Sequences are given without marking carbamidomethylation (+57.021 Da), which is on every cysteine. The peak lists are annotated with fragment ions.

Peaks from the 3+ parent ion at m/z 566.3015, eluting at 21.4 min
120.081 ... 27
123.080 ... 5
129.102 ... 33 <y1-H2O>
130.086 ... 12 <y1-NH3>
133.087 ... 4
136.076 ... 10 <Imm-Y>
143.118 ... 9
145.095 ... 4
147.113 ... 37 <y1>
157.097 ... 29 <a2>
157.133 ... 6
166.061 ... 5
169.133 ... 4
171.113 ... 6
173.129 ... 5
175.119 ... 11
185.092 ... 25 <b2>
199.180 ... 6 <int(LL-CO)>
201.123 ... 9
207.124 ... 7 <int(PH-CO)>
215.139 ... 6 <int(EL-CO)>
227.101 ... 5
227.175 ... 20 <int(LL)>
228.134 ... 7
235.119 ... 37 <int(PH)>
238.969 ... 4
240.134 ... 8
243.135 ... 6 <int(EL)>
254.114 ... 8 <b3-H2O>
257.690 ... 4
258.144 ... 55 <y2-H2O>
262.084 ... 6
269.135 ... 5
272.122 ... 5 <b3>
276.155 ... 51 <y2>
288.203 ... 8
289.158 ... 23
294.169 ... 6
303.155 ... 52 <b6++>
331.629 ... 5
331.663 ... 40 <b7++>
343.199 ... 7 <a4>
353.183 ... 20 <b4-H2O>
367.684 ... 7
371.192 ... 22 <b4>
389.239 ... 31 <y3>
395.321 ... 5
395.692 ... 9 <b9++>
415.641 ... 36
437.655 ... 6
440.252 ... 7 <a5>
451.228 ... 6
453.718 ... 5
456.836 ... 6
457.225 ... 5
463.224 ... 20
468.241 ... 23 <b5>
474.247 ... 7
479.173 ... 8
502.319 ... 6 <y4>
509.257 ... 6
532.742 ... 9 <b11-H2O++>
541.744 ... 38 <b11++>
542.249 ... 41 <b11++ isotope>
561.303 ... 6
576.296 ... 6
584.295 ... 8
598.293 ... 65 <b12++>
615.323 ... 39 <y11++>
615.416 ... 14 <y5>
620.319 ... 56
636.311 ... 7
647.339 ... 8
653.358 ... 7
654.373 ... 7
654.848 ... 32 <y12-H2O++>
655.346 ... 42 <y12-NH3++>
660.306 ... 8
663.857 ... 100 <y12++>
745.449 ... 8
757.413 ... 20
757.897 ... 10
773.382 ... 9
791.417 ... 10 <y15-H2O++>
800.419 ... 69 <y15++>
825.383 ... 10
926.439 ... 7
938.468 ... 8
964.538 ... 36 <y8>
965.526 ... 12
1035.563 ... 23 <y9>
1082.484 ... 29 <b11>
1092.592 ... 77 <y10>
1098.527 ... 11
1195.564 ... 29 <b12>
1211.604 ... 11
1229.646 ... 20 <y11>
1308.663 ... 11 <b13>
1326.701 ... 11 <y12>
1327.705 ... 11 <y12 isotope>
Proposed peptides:
1. PSSVPHGAGYELLIQ[Deamidated]K (99%)
PTMs: deamidation on Q15
Chemical formula: C77H121N19O24
Mass error: -0.3 ppm
Matched intensity: 71%
Neutral mass: 1695.883 Da
Residues whose order the peaks leave open: Y10-E11

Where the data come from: Sample source (organism): Homo sapiens. Sample details: run type: fraction series; strain: HEK293; material: cells; fraction: 16. Protease for the digest: trypsin. The technique used to fragment the peptides was HCD.